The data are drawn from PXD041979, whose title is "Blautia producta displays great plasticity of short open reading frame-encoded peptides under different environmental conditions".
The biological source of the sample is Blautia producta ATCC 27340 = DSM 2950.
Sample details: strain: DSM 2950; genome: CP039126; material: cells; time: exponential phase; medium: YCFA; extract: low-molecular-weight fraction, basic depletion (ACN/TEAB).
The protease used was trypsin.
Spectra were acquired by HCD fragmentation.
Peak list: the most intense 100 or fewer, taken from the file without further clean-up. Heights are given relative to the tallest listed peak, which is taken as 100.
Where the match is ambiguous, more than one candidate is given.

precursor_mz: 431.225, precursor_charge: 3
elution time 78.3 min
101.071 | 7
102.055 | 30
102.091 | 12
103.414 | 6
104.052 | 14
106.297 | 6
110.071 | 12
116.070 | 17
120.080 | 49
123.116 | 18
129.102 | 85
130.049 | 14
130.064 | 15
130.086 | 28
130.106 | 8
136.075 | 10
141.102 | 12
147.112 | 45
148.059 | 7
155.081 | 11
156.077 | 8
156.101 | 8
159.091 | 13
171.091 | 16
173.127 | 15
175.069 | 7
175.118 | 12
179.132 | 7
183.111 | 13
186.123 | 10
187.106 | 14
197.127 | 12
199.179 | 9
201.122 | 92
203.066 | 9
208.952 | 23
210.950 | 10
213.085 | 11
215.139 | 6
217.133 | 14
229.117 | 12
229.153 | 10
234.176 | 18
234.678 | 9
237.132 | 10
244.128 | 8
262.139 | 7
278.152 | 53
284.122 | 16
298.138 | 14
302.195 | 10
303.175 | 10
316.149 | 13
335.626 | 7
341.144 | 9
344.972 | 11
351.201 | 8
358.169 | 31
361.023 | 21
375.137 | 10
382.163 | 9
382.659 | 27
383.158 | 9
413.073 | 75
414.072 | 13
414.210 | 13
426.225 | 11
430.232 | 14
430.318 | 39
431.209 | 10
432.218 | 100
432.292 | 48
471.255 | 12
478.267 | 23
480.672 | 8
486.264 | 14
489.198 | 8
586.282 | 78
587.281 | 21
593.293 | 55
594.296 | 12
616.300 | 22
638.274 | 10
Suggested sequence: DIKNDLDSIMK
Reliability: 99%
Share of listed intensity explained: 36%; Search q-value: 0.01; Precursor neutral mass: 1290.653 Da
Fragment ions: 147.11: y1 | 278.15: y2 | 478.27: y4 | 593.29: y5 | 229.12: b2 | 471.26: b4 | 586.28: b5 | 129.10: y1-H2O | 130.09: y1-NH3 | 201.12: a2 | 298.14: int LDS-H2O | 316.15: int LDS | 358.17: int KND | 104.05: imm M | 587.28: b5 M+1 | 594.30: y5 M+1